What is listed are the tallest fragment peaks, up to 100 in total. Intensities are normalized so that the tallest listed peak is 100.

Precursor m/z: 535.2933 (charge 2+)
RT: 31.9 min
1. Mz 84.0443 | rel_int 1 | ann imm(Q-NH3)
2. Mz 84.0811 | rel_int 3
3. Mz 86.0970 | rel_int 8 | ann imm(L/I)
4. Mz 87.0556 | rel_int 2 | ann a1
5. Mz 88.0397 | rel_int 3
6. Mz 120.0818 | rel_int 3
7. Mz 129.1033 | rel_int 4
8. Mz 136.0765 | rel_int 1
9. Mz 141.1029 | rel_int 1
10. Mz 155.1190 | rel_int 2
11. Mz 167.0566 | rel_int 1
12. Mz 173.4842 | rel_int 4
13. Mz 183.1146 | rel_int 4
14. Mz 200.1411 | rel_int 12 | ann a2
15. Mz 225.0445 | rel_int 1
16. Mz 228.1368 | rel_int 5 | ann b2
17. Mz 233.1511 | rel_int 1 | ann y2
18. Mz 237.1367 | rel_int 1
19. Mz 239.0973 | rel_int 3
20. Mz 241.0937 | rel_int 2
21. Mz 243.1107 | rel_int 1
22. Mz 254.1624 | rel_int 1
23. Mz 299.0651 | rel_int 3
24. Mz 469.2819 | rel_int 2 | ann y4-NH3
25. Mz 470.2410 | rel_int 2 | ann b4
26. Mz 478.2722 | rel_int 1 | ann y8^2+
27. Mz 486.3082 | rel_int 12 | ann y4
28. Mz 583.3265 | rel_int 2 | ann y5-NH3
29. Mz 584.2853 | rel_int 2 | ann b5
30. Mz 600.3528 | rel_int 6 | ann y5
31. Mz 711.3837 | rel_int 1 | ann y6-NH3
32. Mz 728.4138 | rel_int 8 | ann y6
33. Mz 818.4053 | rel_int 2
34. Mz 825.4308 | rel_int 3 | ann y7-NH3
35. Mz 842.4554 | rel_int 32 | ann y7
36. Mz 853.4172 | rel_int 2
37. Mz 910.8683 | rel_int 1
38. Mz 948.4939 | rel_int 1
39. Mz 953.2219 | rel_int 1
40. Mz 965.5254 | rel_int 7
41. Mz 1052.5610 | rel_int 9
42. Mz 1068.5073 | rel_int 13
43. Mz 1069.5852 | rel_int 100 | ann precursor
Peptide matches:
1. NLNQNPRTL (0.99)
Observed mass: 1068.572 Da

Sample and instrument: Derived from Homo sapiens. Experimental condition: run type: fraction series; strain: SK-N-MC expressing HLA-A*02:01; material: cells; health: Ewing sarcoma; treatment: untreated; extract: HLA class I peptides (bb7.2 immunoprecipitation); fraction: 2. Protease digestion: not performed. MS/MS acquired on Orbitrap Fusion.